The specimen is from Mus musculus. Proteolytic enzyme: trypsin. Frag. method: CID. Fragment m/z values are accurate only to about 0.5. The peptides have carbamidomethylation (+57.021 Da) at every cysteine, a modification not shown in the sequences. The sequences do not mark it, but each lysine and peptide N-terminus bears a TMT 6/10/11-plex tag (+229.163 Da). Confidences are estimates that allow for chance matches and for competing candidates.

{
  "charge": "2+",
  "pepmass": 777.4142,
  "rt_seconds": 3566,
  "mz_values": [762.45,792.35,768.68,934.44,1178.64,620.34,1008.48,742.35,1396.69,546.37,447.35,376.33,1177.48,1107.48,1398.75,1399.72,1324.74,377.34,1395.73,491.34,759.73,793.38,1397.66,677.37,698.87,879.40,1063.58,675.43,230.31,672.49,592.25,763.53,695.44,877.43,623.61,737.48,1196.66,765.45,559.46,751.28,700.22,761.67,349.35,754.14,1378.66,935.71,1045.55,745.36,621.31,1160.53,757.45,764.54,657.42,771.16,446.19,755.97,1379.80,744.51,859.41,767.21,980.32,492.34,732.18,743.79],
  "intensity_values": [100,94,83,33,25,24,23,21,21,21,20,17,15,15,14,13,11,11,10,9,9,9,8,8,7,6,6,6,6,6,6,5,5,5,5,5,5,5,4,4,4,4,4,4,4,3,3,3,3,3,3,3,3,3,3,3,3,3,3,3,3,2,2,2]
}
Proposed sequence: FNEGDSEVAK (confidence 99%)
Molecular formula: C62[13C]8H110N14[15N]2O23; Precursor mass error: -0.0 ppm; Matched intensity: 72%; Bond coverage: 9 of 9; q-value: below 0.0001; Precursor neutral mass: 1552.814 Da; Residues the ladder does not order: none
Fragment ions:
  349.35 a1
  376.33 y1
  447.35 y2
  491.34 b2
  492.34 b2 isotope
  546.37 y3
  592.25 a3
  620.34 b3
  621.31 b3 isotope
  657.42 y4-H2O
  675.43 y4
  677.37 b4
  744.51 y5-H2O
  745.36 y5-NH3
  762.45 y5
  763.53 y5 isotope
  768.68 precursor-H2O++
  792.35 b5
  793.38 b5 isotope
  859.41 y6-H2O
  877.43 y6
  879.40 b6
  934.44 y7
  1008.48 b7
  1045.55 y8-H2O
  1063.58 y8
  1107.48 b8
  1177.48 y9
  1178.64 b9